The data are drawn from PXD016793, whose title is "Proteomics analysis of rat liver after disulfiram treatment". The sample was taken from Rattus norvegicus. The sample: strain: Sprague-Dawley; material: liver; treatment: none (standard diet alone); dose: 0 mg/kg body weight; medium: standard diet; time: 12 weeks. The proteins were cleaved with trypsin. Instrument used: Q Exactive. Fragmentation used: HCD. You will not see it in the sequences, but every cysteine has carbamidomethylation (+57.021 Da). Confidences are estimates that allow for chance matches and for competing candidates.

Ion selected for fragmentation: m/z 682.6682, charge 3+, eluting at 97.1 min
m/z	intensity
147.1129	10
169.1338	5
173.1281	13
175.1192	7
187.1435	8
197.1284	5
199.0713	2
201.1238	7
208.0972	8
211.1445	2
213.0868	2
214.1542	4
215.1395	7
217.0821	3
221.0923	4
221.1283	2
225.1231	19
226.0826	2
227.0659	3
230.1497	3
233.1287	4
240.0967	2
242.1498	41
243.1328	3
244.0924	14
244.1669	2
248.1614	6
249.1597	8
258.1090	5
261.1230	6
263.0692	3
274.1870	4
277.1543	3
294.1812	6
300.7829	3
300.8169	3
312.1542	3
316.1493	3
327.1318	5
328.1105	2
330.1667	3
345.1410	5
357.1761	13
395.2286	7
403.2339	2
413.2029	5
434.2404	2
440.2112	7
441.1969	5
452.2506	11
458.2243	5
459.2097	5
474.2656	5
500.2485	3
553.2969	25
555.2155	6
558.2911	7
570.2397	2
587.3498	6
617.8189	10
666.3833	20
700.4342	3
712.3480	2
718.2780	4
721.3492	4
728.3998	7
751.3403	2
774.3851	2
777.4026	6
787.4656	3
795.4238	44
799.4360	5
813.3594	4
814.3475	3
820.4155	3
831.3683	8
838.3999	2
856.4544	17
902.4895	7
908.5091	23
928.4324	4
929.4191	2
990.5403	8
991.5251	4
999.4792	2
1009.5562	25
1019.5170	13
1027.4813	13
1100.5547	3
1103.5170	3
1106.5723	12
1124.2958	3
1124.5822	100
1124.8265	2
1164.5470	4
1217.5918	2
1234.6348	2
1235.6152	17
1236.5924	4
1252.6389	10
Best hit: LYSTHNDPVYGAGIYFTK (prob. 90%)
Precursor error: -3.3 ppm; Source protein: Poly (ADP-ribose) polymerase family, member 9 (Parp9, A0A8I6AD67); Location: 794-811; Taxon: Rattus norvegicus; Stretches of unproven order: L1-Y2, S3-D7, P8-V9, G13-I14
Fragment annotation: y1 147.1129, y2-H2O 230.1497, y2 248.1614, a2 249.1597, b2 277.1543, y3 395.2286, y4 558.2911, y6 728.3998, y7 799.4360, b7-H2O 813.3594, b7-NH3 814.3475, b7 831.3683, y8 856.4544, y9 1019.5170, b9 1027.4813
Probable second peptide in the scan: IQDTIEITGTFK (2+, m/z 683.37): b2 242.1498, y2 294.1812, b3 357.1761, y4 452.2506, b4 458.2243, y5 553.2969, y6 666.3833, y7 795.4238, y8 908.5091, y9 1009.5562, y10 1124.5822, y11 1252.6389